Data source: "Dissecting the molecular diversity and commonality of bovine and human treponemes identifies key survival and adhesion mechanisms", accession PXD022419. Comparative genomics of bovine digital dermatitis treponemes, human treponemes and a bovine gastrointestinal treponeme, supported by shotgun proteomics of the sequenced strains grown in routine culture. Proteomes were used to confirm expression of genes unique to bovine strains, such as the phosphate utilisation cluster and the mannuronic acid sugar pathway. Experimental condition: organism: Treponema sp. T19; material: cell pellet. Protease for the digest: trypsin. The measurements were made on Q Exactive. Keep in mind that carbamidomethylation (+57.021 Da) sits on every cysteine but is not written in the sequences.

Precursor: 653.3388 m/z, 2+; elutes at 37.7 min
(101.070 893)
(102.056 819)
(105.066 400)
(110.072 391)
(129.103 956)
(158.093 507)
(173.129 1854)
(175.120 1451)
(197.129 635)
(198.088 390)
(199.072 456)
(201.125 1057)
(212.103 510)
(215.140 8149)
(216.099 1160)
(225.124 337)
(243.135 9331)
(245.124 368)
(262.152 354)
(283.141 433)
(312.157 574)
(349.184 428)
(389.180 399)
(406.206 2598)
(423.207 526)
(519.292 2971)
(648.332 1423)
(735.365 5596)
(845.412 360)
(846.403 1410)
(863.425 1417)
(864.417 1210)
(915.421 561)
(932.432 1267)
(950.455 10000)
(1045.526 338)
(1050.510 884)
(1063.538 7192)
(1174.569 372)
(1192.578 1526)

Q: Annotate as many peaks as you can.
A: 175.120 y(1)+, 262.152 y(2)+, 349.184 y(3)+, 406.206 y(4)+, 519.292 y(5)+, 648.332 y(6)+, 735.365 y(7)+, 863.425 y(8)+, 950.455 y(9)+, 1063.538 y(10)+, 1192.578 y(11)+, 243.135 b(2)+, 158.093 y(1)-NH3+, 245.124 y(2)-NH3+, 389.180 y(4)-NH3+, 845.412 y(8)-H2O+, 846.403 y(8)-NH3+, 423.207 y(8)-H2O++, 1045.526 y(10)-H2O+, 1174.569 y(11)-H2O+, 225.124 b(2)-H2O+, 215.140 a(2)+, 173.129 int(IS-CO), 198.088 int(SQ-H2O), 201.125 int(IS), 216.099 int(SQ), 101.070 imm Q, 102.056 imm E

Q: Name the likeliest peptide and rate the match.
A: {"IEISQSELGSSR": "99%"}

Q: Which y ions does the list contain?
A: y1, y2, y3, y4, y5, y6, y7, y8, y9, y10 and y11.